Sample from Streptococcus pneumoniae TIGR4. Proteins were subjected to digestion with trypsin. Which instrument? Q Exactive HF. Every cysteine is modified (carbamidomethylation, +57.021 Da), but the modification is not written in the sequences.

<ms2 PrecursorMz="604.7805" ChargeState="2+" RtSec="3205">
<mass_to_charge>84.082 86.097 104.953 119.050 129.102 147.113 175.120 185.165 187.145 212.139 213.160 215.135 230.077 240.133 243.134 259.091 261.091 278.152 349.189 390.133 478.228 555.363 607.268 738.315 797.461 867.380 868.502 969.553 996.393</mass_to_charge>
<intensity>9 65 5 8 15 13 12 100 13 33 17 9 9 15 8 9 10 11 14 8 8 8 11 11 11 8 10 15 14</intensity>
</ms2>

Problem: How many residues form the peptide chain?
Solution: It contains 10 residues.

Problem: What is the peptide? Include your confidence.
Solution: VIEEMEEAMK
Match confidence: 99%

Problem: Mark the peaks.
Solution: 84.08 immonium K-NH3 | 86.10 immonium L/I | 129.10 y1-H2O | 147.11 y1 | 185.17 a2 | 213.16 b2 | 243.13 internal IE | 259.09 internal EE | 261.09 internal EM | 278.15 y2 | 349.19 y3 | 390.13 internal EEM | 478.23 y4 | 607.27 y5 | 738.32 y6 | 996.39 y8